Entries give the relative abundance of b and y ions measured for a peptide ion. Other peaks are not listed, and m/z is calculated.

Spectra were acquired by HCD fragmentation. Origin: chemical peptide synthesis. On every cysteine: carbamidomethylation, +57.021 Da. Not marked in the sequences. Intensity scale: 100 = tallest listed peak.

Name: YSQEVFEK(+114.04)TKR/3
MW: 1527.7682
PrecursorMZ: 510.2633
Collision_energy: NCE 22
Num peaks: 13
175.119 1 y1
251.103 19 b2
323.703 1 y4++
379.161 2 b3
388.225 2 y5++
461.759 11 y6++
508.204 3 b4
511.293 16 y7++
575.814 36 y8++
607.272 2 b5
639.844 82 y9++
683.360 100 y10++
922.510 1 y6

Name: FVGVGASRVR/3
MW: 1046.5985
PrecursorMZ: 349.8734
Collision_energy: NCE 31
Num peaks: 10
175.119 11 y1
247.144 3 b2
274.187 2 y2
323.193 9 y6++
372.727 6 y7++
401.238 100 y8++
450.772 25 y9++
517.320 1 y4
588.358 1 y5
645.379 10 y6

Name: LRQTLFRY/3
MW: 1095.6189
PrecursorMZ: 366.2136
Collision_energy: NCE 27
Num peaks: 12
182.081 3 y1
243.129 2 y3++
250.153 4 b4++
270.192 7 b2
338.182 10 y2
398.251 8 b3
485.251 100 y3
492.275 9 y7++
499.299 40 b4
598.335 15 y4
612.383 2 b5
699.382 2 y5

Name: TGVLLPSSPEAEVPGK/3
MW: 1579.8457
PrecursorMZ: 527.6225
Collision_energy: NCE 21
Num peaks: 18
147.113 3 y1
159.076 54 b2
258.145 100 b3
301.187 23 y3
371.229 26 b4
400.255 9 y4
413.719 17 y8++
484.313 31 b5
529.298 6 y5
549.277 86 y11++
600.335 9 y6
605.819 31 y12++
662.361 43 y13++
711.896 23 y14++
729.378 6 y7
740.406 11 y15++
826.430 3 y8
1097.547 11 y11